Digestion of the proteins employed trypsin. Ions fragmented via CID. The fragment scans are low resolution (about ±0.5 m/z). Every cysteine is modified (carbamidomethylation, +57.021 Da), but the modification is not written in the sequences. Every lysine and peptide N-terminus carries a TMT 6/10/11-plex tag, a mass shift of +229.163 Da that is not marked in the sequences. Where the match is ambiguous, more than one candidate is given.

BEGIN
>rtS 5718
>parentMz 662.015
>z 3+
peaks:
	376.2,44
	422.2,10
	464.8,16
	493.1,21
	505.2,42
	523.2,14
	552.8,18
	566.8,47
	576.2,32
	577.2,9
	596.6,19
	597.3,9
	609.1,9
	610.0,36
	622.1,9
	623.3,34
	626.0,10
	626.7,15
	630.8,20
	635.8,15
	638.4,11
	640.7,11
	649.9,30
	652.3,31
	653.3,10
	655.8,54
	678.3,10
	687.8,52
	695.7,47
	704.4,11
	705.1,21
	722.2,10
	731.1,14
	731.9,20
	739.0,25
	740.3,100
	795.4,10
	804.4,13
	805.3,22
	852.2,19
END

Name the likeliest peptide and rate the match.
FENGGHGGFLESFK
Probability: 0.99

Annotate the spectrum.
y1 = 376.2; b7^2 = 464.8; b8^2 = 493.1; y2-18 = 505.2; y2 = 523.2; b9^2 = 566.8; y3 = 610.0; b10^2 = 623.3; y9^2 = 626.0; parent-18^3 = 655.8; b11^2 = 687.8; y4-17 or b12-18^2 = 722.2; y4 = 739.0; y12^2 = 740.3; y5 = 852.2

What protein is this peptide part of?
Rap1 GTPase-activating protein 2 (Rap1gap2, Q5SVL6), residues 466 to 479.